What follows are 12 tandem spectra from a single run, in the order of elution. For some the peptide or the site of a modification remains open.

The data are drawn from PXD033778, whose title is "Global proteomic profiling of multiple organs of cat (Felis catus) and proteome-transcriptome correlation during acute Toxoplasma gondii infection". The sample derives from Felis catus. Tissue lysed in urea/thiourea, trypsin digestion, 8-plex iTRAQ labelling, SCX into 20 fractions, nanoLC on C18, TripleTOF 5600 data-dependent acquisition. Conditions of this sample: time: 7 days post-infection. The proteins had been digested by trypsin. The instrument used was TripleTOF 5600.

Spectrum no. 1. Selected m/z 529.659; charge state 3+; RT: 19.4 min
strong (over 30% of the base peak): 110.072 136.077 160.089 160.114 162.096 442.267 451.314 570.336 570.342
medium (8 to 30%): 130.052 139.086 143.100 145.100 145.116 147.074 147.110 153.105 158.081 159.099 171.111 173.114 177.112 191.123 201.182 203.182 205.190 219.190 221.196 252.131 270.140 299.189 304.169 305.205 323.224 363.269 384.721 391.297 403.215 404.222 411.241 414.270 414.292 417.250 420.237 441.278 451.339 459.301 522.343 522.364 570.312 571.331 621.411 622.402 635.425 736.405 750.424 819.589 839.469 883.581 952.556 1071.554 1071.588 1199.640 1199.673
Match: [+304.2054]-HQPTAIIAK[+304.2054]
ID confidence: good
Bond coverage: 7 of 8 | Stretches of unproven order: P3-T4
Matched peaks:
110.072 → immonium H
384.721 → b(4)^2
414.270 → a(1)
420.237 → b(5)^2
442.267 → b(1)
451.314 → y(1)
522.364 → y(2)
570.336 → b(2)
750.424 → b(4)-H2O
839.469 → b(5)
952.556 → b(6)

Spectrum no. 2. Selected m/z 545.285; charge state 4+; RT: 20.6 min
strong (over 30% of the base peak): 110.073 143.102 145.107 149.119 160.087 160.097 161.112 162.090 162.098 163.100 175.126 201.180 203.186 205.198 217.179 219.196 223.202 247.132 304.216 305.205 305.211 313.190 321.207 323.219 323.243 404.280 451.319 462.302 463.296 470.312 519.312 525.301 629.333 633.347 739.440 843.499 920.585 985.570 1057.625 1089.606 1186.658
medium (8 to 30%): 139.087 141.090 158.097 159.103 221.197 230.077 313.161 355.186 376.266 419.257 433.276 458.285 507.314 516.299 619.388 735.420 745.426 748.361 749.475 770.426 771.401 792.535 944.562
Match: none found

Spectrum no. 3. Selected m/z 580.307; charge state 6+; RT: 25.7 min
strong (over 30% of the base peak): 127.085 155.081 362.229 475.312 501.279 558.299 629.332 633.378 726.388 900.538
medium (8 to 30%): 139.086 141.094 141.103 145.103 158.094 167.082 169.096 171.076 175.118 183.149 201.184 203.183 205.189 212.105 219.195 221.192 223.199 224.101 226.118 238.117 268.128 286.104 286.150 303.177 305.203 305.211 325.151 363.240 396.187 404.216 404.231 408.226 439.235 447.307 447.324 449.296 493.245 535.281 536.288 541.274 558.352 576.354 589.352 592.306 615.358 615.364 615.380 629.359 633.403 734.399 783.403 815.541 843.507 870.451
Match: no reliable match

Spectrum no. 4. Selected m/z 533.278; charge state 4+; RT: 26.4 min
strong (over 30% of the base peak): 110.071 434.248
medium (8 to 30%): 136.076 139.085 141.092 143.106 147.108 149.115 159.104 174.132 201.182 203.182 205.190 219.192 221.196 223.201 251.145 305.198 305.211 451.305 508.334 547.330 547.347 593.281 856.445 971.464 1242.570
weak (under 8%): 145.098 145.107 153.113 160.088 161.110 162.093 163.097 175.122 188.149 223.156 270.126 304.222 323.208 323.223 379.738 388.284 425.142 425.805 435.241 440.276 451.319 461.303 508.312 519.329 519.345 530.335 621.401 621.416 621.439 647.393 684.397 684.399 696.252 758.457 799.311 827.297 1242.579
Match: [+304.2054]-EIHGNDVDGMHLGK[+304.2054]
ID confidence: fair
Matched peaks:
110.071 → immonium H
305.211 → cleaved tag
379.738 → y(4)^2
434.248 → b(1)
451.319 → y(1)
508.334 → y(2)
519.345 → a(2)
547.347 → b(2)
621.416 → y(3)
684.399 → b(3)

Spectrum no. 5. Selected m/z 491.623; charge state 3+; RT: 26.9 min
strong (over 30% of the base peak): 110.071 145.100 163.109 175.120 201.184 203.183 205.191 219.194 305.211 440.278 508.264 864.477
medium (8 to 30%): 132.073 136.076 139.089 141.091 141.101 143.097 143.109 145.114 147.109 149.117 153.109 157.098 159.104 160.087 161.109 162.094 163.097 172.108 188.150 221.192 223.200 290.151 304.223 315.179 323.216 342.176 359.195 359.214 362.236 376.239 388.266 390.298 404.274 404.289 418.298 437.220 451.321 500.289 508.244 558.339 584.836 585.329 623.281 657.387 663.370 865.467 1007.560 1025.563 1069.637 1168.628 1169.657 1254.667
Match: [+304.2054]-IK[+304.2054]DAFDR
ID confidence: good
Bond coverage: 6 of 6 | Stretches of unproven order: none
Matched peaks:
175.120 → y(1)
290.151 → y(2)
390.298 → a(1)
418.298 → b(1)
437.220 → y(3)
508.244 → y(4)
623.281 → y(5)

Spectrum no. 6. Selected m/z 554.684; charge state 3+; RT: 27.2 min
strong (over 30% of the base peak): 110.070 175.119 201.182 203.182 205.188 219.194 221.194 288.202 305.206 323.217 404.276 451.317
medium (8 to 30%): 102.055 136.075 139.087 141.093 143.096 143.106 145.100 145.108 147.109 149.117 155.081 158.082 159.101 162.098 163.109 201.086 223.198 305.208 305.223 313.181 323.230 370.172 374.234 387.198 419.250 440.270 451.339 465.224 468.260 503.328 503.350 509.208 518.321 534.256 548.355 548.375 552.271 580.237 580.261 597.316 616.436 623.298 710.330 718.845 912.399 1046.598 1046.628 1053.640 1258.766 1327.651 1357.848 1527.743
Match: [+304.2054]-VVLIGGK[+304.2054]PDR
ID confidence: tentative
Matched peaks:
175.119 → y(1)
370.172 → y(3)-NH3
387.198 → y(3)
404.276 → b(1)
503.350 → b(2)
616.436 → b(3)
1046.628 → y(7)
1258.766 → y(9)

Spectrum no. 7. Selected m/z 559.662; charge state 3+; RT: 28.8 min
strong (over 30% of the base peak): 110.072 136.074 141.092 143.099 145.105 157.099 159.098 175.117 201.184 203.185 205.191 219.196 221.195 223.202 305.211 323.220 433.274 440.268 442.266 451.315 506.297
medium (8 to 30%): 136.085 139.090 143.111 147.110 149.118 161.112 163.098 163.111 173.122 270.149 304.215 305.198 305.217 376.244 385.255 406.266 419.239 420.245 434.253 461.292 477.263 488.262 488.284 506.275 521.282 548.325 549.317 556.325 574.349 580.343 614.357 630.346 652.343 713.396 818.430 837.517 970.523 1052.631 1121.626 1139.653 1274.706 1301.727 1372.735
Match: no reliable match

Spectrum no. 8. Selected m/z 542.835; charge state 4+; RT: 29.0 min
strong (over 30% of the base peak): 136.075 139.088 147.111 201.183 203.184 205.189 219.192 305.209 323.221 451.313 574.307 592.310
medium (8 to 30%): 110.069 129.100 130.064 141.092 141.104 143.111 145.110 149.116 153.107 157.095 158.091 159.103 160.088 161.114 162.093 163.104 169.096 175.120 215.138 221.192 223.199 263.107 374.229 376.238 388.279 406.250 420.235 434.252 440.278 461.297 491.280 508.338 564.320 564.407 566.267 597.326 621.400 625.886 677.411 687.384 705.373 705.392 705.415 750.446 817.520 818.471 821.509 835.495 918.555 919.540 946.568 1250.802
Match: [+304.2054]-EGTLLK[+304.2054]PAEGIK[+304.2054]
ID confidence: good
Bond coverage: 6 of 11 | Stretches of unproven order: T3-L4, L5-K6, A8-G10, I11-K12
Matched peaks:
434.252 → b(1)
491.280 → b(2)
564.407 → y(2)
705.415 → b(4)
821.509 → y(5)
918.555 → y(6)
1250.802 → b(6)

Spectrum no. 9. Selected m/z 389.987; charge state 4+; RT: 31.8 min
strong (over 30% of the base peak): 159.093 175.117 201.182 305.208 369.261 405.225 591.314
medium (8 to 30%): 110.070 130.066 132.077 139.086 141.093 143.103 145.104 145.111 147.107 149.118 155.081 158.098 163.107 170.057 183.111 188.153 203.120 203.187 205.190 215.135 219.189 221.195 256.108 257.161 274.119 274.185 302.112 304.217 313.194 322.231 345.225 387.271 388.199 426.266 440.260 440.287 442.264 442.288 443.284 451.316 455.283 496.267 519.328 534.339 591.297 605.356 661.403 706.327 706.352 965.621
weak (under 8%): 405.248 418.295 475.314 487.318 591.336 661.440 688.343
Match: [+304.2054]-K[+304.2054]IDWMVR with an M+1 precursor
ID confidence: good
Bond coverage: 6 of 6 | Stretches of unproven order: none
Matched peaks:
159.093 → immonium W
175.117 → y(1)
203.120 → y(3)^2
257.161 → y(2)-NH3
274.185 → y(2)
305.208 → cleaved tag
369.261 → b(1)^2
388.199 → y(3)-NH3
405.225 → y(3)
591.314 → y(4)
706.327 → y(5)
965.621 → b(3)

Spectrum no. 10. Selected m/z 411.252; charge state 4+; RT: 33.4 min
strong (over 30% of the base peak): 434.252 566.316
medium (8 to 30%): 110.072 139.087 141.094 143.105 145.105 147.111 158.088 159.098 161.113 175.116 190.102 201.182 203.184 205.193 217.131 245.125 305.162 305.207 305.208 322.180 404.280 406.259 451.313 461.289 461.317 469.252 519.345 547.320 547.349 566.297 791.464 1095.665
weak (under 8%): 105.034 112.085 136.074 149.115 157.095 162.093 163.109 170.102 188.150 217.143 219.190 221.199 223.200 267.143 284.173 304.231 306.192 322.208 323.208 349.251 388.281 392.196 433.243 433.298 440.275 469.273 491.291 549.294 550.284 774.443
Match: [+304.2054]-ELPK[+304.2054]PFFR
ID confidence: fair
Matched peaks:
175.116 → y(1)
305.162 → y(2)-NH3
392.196 → internal-PFF
406.259 → a(1)
434.252 → b(1)
469.252 → y(3)
491.291 → y(5)-NH3^2
519.345 → a(2)
547.349 → b(2)
566.316 → y(4)
1095.665 → y(6)

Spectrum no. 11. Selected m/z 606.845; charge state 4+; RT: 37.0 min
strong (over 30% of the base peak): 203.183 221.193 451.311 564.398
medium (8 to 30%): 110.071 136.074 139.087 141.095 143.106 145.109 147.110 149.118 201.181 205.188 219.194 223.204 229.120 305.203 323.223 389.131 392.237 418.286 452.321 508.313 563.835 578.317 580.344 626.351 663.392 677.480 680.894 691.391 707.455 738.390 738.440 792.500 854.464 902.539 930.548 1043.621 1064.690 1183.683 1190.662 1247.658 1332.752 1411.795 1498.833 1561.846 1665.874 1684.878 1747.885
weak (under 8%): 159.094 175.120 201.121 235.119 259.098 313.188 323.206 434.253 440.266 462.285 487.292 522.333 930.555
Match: not identified

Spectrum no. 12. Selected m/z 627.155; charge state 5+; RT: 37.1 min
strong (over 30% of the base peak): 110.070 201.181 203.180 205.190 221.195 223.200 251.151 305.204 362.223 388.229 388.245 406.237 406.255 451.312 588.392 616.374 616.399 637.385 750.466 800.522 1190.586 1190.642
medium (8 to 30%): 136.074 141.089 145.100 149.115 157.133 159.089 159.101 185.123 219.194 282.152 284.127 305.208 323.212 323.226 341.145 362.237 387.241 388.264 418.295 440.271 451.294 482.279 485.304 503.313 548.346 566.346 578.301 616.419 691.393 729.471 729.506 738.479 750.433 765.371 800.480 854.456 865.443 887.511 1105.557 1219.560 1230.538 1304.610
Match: [+304.2054]-TPILAINPIDRPGEPENLHIADK[+304.2054]
ID confidence: good
Bond coverage: 10 of 22 | Stretches of unproven order: I6-L18
Matched peaks:
110.070 → immonium H
284.127 → internal-PGE
341.145 → internal-PEN
406.255 → b(1)
451.312 → y(1)
485.304 → b(2)-H2O
503.313 → b(2)
566.346 → y(2)
588.392 → a(3)
616.399 → b(3)
637.385 → y(3)
729.471 → b(4)
750.466 → y(4)
800.522 → b(5)
887.511 → y(5)